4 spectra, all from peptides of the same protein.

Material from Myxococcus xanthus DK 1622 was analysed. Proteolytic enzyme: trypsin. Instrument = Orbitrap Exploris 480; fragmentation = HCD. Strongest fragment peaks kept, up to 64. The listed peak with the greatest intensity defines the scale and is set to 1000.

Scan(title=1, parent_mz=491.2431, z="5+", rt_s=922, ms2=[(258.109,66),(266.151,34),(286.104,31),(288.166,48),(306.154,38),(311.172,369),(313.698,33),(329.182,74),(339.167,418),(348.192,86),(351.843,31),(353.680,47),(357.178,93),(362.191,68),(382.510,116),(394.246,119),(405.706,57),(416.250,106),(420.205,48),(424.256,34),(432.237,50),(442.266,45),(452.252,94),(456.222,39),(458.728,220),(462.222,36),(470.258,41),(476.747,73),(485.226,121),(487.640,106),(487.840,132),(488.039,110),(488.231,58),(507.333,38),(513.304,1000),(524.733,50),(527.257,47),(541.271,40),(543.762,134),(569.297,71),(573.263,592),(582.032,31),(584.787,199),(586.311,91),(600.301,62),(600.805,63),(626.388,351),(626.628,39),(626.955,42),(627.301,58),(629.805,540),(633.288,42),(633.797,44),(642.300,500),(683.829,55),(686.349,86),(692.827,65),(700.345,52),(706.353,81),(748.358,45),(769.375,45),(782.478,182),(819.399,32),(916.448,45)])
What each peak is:
* 458.728 = y(8)(2+)
* 543.762 = b(9)(2+)
* 487.840 = prec-17(5+)
* 488.039 = prec-17(5+) iso1
* 487.640 = prec-18(5+)
* 586.311 = b(5)
* 686.349 = y(6)-18
* 706.353 = b(6)-17
* 569.297 = b(5)-17
* 362.191 = b(6)(2+)
* 600.805 = b(10)(2+) iso1
* 600.301 = b(10)(2+)
* 627.301 = y(11)(2+)
* 405.706 = b(7)(2+)
* 683.829 = y(12)(2+)
* 700.345 = b(12)(2+)
* 288.166 = y(5)(2+)
* 527.257 = y(9)(2+)
* 353.680 = b(6)-17(2+)
* 769.375 = b(20)(3+)
* 916.448 = y(8)
* 748.358 = y(13)(2+)
* 626.628 = b(16)(3+)
* 456.222 = y(12)(3+)
* 306.154 = y(8)(3+)
* 819.399 = y(7)
* 351.843 = y(9)(3+)
Sequences that fit:
1. RIC(+57.02)VGHSFELAEHPDESANRK 0.99
Likely also present: EAGVLPPAKT/2 at m/z 491.78, with b(3) 258.109, b(4) 357.178, y(4) 416.250, b(5) 470.258, y(5) 513.304, y(6) 626.388, y(8) 782.478

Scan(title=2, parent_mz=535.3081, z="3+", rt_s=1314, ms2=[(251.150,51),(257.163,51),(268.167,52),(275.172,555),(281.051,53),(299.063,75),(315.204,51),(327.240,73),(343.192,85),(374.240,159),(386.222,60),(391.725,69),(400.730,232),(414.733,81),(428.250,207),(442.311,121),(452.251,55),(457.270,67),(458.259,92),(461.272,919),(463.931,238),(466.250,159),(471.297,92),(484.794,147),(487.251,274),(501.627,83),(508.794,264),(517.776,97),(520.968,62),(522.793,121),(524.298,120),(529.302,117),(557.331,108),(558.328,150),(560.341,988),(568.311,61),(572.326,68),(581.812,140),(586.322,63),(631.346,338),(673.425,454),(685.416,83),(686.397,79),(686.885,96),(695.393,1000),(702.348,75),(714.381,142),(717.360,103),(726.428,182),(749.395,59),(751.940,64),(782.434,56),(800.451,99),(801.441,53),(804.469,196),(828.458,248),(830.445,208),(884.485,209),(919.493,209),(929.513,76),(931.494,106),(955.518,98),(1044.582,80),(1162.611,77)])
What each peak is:
* 695.393 = y(13)(2+)
* 560.341 = y(6)
* 461.272 = y(5)
* 275.172 = y(3)
* 673.425 = y(7)
* 631.346 = y(12)(2+)
* 463.931 = y(13)(3+)
* 400.730 = b(7)(2+)
* 919.493 = y(9)
* 804.469 = y(8)
* 466.250 = b(8)(2+)
* 374.240 = y(4)
* 581.812 = y(11)(2+)
* 522.793 = b(9)(2+)
* 524.298 = y(10)(2+)
* 529.302 = prec-18(3+)
* 557.331 = b(5)
* 931.494 = b(8)
* 800.451 = b(7)
* 686.885 = y(13)-17(2+)
* 471.297 = internal KVDK
* 501.627 = y(14)(3+)
* 1044.582 = b(9)
* 1162.611 = y(11)
* 391.725 = b(7)-18(2+)
* 572.326 = b(10)(2+)
* 751.940 = y(14)(2+)
* 257.163 = y(3)-18
Sequences that fit:
1. TLKVDKDMLVSVAGK 0.99

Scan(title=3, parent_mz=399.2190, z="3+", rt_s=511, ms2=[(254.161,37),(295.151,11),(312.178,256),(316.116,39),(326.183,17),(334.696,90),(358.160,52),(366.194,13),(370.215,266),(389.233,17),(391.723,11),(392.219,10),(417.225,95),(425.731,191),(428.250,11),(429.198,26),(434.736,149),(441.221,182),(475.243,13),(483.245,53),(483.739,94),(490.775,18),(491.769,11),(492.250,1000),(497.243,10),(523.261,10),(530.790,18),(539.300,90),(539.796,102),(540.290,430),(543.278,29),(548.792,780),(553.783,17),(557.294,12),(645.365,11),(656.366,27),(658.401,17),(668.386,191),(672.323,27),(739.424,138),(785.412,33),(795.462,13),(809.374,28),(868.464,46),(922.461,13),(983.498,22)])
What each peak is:
* 492.250 = y(8)(2+)
* 548.792 = y(9)(2+)
* 540.290 = y(4)
* 370.215 = y(6)(2+)
* 312.178 = y(2)
* 668.386 = y(5)
* 425.731 = y(7)-18(2+)
* 441.221 = y(3)
* 434.736 = y(7)(2+)
* 739.424 = y(6)
* 483.739 = y(8)-17(2+)
* 334.696 = y(5)(2+)
* 483.245 = y(8)-18(2+)
* 358.160 = internal LDE
* 868.464 = y(7)
* 316.116 = internal DEA
* 656.366 = b(6)
* 429.198 = internal LDEA
* 983.498 = y(8)
* 326.183 = y(5)-17(2+)
* 366.194 = y(9)(3+)
* 295.151 = y(2)-17
* 428.250 = internal EAKV
* 523.261 = y(4)-17
Sequences that fit:
1. VLDEAKVEHR 0.99

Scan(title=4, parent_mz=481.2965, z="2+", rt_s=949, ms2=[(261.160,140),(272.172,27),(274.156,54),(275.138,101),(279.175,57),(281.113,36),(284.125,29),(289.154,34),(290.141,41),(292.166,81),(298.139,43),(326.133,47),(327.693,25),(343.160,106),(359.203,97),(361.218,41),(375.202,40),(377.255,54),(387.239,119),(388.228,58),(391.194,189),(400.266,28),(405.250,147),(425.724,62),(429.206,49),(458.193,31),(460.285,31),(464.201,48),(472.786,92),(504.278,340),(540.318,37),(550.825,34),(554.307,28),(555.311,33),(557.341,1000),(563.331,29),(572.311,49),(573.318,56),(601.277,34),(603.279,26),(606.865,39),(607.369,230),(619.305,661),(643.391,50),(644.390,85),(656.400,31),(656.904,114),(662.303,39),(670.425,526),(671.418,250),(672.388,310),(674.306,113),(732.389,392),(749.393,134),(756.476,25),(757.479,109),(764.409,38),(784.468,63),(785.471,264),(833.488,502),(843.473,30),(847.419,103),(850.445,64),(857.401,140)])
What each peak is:
* 557.341 = y(5)
* 670.425 = y(6)
* 833.488 = y(7)
* 405.250 = b(3)
* 387.239 = b(3)-18
* 275.138 = b(2)-17
* 472.786 = prec-17(2+)
* 292.166 = b(2)
* 388.228 = b(3)-17
* 279.175 = y(5)(2+)
* 377.255 = a(3)
* 274.156 = b(2)-18
* 361.218 = y(3)
* 540.318 = y(5)-17
* 460.285 = y(4)
Sequences that fit:
1. KYLPVSVR 0.99

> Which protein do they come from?
Rhs element Vgr family protein (MXAN_4800, Q1D312).

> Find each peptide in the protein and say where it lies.
VLDEAKVEHR (132-141), RICVGHSFELAEHPDESANRK (302-322), KYLPVSVR (322-329), TLKVDKDMLVSVAGK (674-688).

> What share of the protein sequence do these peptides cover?
Out of 754 residues, 53; that is 7%.